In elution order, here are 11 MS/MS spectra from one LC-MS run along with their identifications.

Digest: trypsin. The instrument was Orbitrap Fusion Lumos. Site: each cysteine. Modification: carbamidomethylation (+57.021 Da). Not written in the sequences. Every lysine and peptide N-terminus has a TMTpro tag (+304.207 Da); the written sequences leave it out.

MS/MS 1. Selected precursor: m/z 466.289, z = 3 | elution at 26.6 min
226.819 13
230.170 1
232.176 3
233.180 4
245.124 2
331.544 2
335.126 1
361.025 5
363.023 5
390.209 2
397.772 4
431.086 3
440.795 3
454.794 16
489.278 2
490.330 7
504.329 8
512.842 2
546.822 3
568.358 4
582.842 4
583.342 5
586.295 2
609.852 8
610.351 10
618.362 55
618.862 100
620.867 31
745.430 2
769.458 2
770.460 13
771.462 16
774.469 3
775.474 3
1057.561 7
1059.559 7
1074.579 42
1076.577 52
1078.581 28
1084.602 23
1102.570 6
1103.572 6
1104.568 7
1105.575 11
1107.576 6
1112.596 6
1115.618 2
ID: GKNVQSR, 0.90
Fragment annotation: 245.124 is y2-NH3, 390.209 is y3, 397.772 is b2(2+), 454.794 is b3(2+), 489.278 is y4, 504.329 is b4(2+), 568.358 is b5(2+), 586.295 is y5-NH3

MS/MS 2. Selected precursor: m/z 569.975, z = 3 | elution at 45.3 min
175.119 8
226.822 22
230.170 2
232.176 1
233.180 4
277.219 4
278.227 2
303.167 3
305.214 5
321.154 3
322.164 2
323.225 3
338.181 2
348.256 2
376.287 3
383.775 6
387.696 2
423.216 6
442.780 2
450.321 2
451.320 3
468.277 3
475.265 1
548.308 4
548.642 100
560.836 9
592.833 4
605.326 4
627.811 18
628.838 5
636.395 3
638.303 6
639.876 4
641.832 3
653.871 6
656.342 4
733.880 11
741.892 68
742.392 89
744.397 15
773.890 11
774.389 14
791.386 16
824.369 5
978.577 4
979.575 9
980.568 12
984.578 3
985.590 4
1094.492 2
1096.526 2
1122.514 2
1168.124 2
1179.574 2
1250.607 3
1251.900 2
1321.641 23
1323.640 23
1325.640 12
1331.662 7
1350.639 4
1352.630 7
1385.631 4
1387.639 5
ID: M(ox)KGENWYR, 0.90
Fragment annotation: 175.119 is y1, 305.214 is intact tag, 321.154 is y2-NH3, 338.181 is y2, 442.780 is b2(2+), 548.642 is p-CH4SO(3+), 592.833 is b5(2+), 628.838 is y7(2+), 638.303 is y4, 824.369 is y6

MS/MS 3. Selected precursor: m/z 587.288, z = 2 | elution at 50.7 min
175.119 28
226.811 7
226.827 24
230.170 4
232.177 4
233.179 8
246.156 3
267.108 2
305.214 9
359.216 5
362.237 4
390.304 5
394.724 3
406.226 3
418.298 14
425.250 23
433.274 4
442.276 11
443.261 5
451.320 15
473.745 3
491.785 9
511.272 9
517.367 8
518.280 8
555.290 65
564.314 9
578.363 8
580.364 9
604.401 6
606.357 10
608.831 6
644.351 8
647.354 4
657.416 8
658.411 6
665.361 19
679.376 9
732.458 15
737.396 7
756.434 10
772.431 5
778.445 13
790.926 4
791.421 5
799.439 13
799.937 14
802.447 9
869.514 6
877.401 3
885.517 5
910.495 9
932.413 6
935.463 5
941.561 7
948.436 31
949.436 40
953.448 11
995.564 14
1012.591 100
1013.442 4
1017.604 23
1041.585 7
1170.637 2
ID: GPFMM(ox)DR, 0.90
Fragment annotation: 175.119 is y1, 305.214 is intact tag, 362.237 is b1, 555.290 is p-CH4SO(2+), 578.363 is a3, 606.357 is b3, 737.396 is b4, 935.463 is b6-CH4SO
Apparently also in the isolation window: LVSQPGIR (2+), giving 442.276 is y4, 517.367 is b2, 604.401 is b3, 732.458 is b4, 756.434 is y7

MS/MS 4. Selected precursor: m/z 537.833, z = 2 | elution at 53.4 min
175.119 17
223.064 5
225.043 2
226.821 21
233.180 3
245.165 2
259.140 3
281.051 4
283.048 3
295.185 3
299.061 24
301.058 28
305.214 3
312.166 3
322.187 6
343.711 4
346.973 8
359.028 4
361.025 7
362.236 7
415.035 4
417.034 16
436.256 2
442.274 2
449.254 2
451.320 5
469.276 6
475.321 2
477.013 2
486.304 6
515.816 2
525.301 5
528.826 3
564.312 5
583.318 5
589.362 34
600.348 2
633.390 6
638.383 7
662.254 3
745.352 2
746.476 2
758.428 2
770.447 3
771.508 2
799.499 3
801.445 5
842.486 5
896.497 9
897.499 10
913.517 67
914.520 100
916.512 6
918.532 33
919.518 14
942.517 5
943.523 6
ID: GLNPLTR, 0.95
Fragment annotation: 175.119 is y1, 259.140 is y2-NH3, 305.214 is intact tag, 362.236 is b1, 469.276 is y4-NH3, 475.321 is b2, 486.304 is y4, 528.826 is p-H2O(2+), 583.318 is y5-NH3, 589.362 is b3, 600.348 is y5, 771.508 is a5, 799.499 is b5

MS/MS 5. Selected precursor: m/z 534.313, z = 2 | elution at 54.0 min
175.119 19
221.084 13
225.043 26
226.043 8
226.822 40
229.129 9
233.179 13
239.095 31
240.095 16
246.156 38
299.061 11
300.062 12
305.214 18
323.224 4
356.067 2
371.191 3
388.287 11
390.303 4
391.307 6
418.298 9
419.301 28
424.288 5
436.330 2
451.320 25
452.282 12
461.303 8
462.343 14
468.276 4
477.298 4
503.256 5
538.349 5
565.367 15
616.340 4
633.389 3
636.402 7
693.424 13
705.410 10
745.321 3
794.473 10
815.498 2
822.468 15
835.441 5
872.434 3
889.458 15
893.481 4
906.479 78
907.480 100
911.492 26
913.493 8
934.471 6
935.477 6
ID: FLAGEAR, 0.99
Fragment annotation: 175.119 is y1, 229.129 is y2-NH3, 246.156 is y2, 305.214 is intact tag, 424.288 is a1, 452.282 is b1, 503.256 is y5, 565.367 is b2, 616.340 is y6, 636.402 is b3, 693.424 is b4, 794.473 is a5, 822.468 is b5

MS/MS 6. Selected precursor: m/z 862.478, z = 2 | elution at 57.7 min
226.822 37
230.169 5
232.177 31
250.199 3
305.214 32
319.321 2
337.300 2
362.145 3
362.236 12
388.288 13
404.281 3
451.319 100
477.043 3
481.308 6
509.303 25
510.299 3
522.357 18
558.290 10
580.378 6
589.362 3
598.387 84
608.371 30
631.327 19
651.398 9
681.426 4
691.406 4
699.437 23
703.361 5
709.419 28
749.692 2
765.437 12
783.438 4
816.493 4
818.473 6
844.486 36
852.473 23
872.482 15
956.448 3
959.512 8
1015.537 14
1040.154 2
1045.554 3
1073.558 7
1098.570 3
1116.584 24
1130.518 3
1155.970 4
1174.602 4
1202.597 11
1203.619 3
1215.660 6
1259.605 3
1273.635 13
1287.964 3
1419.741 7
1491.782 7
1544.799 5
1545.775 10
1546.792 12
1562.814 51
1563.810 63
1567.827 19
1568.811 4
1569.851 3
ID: GFVTYSNEAK, 0.99
Fragment annotation: 305.214 is intact tag, 362.236 is b1, 451.319 is y1, 481.308 is a2, 509.303 is b2, 522.357 is y2, 580.378 is a3, 608.371 is b3, 651.398 is y3, 681.426 is a4, 691.406 is b4-H2O, 709.419 is b4, 765.437 is y4, 844.486 is a5, 852.473 is y5, 872.482 is b5, 959.512 is b6, 1015.537 is y6, 1045.554 is a7, 1073.558 is b7, 1098.570 is y7-H2O, 1116.584 is y7, 1174.602 is a8, 1202.597 is b8, 1215.660 is y8, 1273.635 is b9

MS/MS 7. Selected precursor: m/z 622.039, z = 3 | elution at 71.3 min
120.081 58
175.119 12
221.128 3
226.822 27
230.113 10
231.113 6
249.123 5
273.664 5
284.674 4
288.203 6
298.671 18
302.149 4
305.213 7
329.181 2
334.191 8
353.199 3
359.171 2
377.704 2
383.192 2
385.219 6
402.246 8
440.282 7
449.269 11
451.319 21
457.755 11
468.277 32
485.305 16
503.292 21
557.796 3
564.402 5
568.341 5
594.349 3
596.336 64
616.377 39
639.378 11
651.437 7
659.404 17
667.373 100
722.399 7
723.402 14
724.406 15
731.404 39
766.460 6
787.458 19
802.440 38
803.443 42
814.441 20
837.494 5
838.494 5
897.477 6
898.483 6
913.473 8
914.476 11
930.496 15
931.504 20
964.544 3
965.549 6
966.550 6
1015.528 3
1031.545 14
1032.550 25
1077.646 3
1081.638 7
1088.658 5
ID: GSPIQPTLDSLK, 0.90
Fragment annotation: 305.213 is intact tag, 440.282 is y5(2+), 449.269 is b2, 451.319 is y1, 564.402 is y2, 594.349 is y8-H2O(2+), 651.437 is y3, 659.404 is b4, 766.460 is y4, 787.458 is b5, 1077.646 is y7

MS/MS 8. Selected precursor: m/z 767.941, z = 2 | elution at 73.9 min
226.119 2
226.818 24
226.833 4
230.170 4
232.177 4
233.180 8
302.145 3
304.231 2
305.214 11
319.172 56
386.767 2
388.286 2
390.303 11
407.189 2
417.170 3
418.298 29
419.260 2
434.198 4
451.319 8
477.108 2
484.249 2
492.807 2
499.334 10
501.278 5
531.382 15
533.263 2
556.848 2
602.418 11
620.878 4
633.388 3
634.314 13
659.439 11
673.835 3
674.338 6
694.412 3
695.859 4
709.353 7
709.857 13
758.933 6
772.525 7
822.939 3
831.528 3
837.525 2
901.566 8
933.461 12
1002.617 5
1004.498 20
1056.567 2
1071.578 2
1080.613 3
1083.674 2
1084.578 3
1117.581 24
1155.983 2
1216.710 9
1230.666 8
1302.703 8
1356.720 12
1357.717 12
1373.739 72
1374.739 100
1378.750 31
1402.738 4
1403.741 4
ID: LIAGLETVDSGR, 0.99
Fragment annotation: 302.145 is y3-NH3, 305.214 is intact tag, 319.172 is y3, 390.303 is a1, 417.170 is y4-NH3, 418.298 is b1, 434.198 is y4, 531.382 is b2, 533.263 is y5, 602.418 is b3, 634.314 is y6, 659.439 is b4, 758.933 is p-H2O(2+), 772.525 is b5, 901.566 is b6, 933.461 is y9, 1002.617 is b7, 1004.498 is y10, 1083.674 is b8-H2O, 1117.581 is y11, 1216.710 is b9

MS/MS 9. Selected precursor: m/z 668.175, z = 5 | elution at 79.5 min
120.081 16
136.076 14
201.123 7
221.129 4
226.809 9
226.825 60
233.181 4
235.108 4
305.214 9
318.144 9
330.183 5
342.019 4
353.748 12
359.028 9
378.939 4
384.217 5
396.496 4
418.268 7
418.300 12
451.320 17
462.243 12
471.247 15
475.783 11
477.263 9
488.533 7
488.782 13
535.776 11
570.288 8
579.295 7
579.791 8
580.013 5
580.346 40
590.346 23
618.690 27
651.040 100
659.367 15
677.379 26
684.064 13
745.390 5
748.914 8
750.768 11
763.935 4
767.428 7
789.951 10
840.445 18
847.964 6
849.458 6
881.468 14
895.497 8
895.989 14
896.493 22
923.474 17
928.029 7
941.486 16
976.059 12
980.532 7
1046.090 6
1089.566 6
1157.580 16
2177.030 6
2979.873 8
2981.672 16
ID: DGISYTFSIVPNALGKDDEVRK, 0.90
Fragment annotation: 120.081 is imm. F, 136.076 is imm. Y, 305.214 is intact tag, 353.748 is y3(2+), 418.268 is y4(2+), 451.320 is y1, 475.783 is y5(2+), 477.263 is b2, 580.346 is y10(3+), 590.346 is b3, 659.367 is b4-H2O, 677.379 is b4, 840.445 is b5, 923.474 is b6-H2O, 941.486 is b6, 1157.580 is b8-H2O

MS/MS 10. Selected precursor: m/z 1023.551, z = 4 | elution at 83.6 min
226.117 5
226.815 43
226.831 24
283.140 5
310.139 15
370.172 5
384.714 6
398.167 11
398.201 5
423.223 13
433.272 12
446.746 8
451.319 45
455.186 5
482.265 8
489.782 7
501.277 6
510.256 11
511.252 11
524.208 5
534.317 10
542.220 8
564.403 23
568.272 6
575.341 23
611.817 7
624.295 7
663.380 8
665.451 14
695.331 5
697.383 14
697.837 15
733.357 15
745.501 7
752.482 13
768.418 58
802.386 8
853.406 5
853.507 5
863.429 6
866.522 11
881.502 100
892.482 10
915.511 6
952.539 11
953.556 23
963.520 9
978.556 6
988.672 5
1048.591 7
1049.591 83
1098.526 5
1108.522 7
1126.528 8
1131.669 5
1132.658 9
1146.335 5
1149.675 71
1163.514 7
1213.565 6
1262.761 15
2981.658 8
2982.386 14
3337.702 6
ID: QTYALPAPPDLSGGAGTSSVSGPQGDILPVSNSTLK, 0.90
Fragment annotation: 226.117 is internal PQ, 283.140 is internal GPQ, 310.139 is internal PPD, 370.172 is internal SGPQ, 398.167 is internal PQGD, 398.201 is internal PVSN, 423.223 is internal PPDL, 433.272 is b1, 451.319 is y1, 510.256 is internal PPDLS, 511.252 is internal PQGDI, 534.317 is b2, 564.403 is y2, 575.341 is y8(2+), 665.451 is y3, 697.383 is b3, 752.482 is y4, 768.418 is b4, 853.507 is a5, 866.522 is y5, 881.502 is b5, 915.511 is y15(2+), 953.556 is y6, 978.556 is b6, 1049.591 is b7, 1131.669 is y8-H2O, 1132.658 is y8-NH3, 1149.675 is y8, 1262.761 is y9

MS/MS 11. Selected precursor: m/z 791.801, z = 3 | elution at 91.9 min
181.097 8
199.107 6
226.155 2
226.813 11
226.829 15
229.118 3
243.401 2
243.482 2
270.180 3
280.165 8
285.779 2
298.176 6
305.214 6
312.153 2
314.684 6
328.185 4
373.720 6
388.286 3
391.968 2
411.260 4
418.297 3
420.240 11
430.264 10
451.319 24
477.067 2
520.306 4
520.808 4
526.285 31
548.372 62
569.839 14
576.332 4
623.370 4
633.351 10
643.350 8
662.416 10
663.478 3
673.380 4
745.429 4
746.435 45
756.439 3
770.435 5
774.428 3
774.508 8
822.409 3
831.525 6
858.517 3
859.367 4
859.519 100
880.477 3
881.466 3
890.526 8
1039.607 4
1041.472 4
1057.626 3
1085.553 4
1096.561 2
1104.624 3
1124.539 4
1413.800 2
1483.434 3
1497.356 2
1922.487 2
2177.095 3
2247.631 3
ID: DGVGLLPTVLDVVENPK, 0.99
Fragment annotation: 181.097 is internal PT-H2O, 199.107 is internal PT, 229.118 is internal LD, 270.180 is internal VGL, 280.165 is internal PTV-H2O, 298.176 is internal PTV, 305.214 is intact tag, 328.185 is internal VLD, 411.260 is internal LPTV, 420.240 is b1, 451.319 is y1, 526.285 is internal PTVLD, 548.372 is y2, 576.332 is b3, 633.351 is b4, 662.416 is y3, 746.435 is b5, 774.428 is y4-NH3, 831.525 is a6, 859.519 is b6, 890.526 is y5, 1039.607 is b8-H2O, 1057.626 is b8, 1104.624 is y7
Apparently also in the isolation window: LDM(ox)TVDELQQIFDGK (3+), giving 623.370 is y3, 770.435 is y4, 880.477 is b5, 1124.539 is b7